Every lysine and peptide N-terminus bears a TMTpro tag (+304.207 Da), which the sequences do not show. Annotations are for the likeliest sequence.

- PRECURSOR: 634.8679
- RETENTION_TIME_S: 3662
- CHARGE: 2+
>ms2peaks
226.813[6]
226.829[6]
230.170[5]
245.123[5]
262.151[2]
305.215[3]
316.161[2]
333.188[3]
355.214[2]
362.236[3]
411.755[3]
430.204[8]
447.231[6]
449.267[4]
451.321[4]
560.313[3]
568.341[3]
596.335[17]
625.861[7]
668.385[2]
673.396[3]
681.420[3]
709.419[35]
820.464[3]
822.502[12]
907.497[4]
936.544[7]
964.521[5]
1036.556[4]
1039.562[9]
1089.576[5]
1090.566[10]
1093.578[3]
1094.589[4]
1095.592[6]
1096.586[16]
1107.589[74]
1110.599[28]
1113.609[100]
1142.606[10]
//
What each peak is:
262.151 y2+
333.188 y3+
447.231 y4+
560.313 y5+
673.396 y6+
820.464 y7+
907.497 y8+
362.236 b1+
449.267 b2+
596.335 b3+
709.419 b4+
822.502 b5+
936.544 b6+
245.123 y2-NH3+
316.161 y3-NH3+
430.204 y4-NH3+
568.341 a3+
681.420 a4+
625.861 parent-H2O++
305.215 cleaved tag
Leading candidate: GSFLINASR
Confidence: 99%
Modified residues: only the fixed ones
Elemental formula: C50[13C]7H94N14[15N]2O16
Precursor mass error: +0.3 ppm
Matched intensity: 31%
Cleavages seen: 7 of 8
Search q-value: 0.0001
Protein match: D-3-phosphoglycerate dehydrogenase (serA, Q6MJ91)

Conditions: The sample originates from Bdellovibrio bacteriovorus HD100. The proteins were cleaved with trypsin. The data come from Orbitrap Fusion Lumos.